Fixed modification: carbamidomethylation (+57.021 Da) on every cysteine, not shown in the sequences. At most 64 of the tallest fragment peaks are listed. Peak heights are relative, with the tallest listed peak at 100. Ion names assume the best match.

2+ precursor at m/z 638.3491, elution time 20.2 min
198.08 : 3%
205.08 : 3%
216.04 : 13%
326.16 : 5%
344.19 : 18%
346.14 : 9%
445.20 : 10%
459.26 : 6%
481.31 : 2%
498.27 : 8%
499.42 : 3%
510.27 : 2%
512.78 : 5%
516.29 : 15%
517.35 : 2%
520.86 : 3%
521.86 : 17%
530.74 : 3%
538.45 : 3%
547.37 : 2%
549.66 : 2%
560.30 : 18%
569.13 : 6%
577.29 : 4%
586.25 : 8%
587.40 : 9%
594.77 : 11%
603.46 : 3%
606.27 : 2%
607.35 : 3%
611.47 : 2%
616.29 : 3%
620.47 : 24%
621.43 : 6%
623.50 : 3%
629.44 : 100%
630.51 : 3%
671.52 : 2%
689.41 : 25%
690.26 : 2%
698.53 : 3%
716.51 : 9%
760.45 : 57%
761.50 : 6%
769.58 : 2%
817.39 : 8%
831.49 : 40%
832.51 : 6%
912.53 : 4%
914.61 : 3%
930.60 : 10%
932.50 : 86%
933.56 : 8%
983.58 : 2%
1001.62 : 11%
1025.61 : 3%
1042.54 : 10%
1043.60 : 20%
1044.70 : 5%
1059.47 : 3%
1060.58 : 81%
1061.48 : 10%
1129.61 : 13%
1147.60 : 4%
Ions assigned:
precursor-H2O++ 629.44
y9 932.50
y10 1060.58
y7 760.45
y8 831.49
y6 689.41
y10-NH3 1043.60
y5 560.30
b3 344.19
y10-H2O++ 521.86
b5 516.29
b2 216.04
b11 1129.61
b10 1001.62
y11++ 594.77
b9 930.60
b4 445.20
y10-H2O 1042.54
y10 M+1 1061.48
b7 716.51
y3 346.14
b6 587.40
y9 M+1 933.56
b5-H2O 498.27
b8 817.39
y4 459.26
y8 M+1 832.51
y7 M+1 761.50
b3-H2O 326.16
y10-NH3 M+1 1044.70
b9-H2O 912.53
y9-H2O 914.61
b2-H2O 198.08
b5 M+1 517.35
b10-H2O 983.58
y6 M+1 690.26
Match: SKQTAAETLAQK
Match probability: 0.99
Modifications: none
Theoretical neutral mass: 1274.6830 Da
Error: +0.5 ppm
Share of listed intensity explained: 85%
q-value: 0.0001
Protein match: Pyruvate dehydrogenase E1 component subunit alpha (pdhA, P60089)

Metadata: The sample derives from Staphylococcus aureus subsp. aureus str. Newman. Proteolysis was carried out with trypsin. Peptides were fragmented with CID. Low-resolution MS/MS; allow 0.5 m/z on fragment masses.